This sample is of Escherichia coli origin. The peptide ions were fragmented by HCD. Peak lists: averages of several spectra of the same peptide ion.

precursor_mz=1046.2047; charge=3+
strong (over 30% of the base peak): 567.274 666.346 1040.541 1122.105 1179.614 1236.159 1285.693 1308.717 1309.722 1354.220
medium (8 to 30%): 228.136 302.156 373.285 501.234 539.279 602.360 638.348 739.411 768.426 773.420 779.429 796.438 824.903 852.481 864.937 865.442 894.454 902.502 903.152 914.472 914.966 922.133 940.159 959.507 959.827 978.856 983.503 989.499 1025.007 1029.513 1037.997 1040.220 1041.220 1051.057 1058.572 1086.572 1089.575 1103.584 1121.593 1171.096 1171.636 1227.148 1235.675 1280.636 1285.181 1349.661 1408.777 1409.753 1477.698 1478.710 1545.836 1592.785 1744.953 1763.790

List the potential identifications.
AMVQHVIDAAN(+0.98)ELGAAHVHLVYGHGGDLLK (0.99)

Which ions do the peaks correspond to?
y3 +LLK 373.285, y6 +GGD 602.360, y7 +H 739.411, y8 +G 796.438, y9 +Y 959.507, y10 +V 1058.572, y11 +L 1171.636, y12 +H 1308.717, y20++ 1051.057, y21++ +A 1086.572, y22++ +A 1122.105, y23++ +D 1179.614, y24++ +I 1236.159, y25++ +V 1285.693, y26++ +H 1354.220, y28+++ +VQ 978.856, b3 +AMV 302.156, b5 +QH 567.274, b6 +V 666.346, b7 +I 779.429, b8 +D 894.454, b12 1280.636, b16 1592.785, b17++ +H 865.442, b18++ +V 914.966, b19++ +H 983.503, b21++ +LV 1089.575, b22++ +Y 1171.096, y24-H2O++ 1227.148, y27-NH3++ 1409.753, a5 539.279, a6 638.348, prec-H2O+++ 1040.220, prec-NH3+++ 1040.541, VQ internal 228.136, y12 iso1 1309.722